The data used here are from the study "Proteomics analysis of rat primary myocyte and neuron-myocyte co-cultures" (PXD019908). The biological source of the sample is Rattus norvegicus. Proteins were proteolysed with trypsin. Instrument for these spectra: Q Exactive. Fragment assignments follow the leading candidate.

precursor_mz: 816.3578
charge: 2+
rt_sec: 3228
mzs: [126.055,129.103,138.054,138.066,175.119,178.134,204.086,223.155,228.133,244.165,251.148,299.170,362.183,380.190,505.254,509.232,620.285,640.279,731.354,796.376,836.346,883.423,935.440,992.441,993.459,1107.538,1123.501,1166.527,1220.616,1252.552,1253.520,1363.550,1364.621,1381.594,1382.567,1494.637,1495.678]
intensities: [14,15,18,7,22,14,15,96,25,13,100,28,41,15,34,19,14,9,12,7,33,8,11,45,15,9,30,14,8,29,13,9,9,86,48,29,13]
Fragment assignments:
mz,ion
175.119,y1
505.254,y4
620.285,y5
836.346,y7
935.440,y8
992.441,y9
1123.501,y10
1252.552,y11
1381.594,y12
1494.637,y13
251.148,b2
380.190,b3
509.232,b4
640.279,b5
796.376,b7
1363.550,y12-H2O
362.183,b3-H2O
223.155,a2
Best match: HLEEMGVSEDMQAR, 99%
Chemical formula: C65H106N20O25S2; Calculated mass: 1630.7079 Da; Precursor error: -4.2 ppm; Matched intensity: 68%; Bonds covered: 10 of 13; Order not shown by the fragments: S8-E9, M11-A13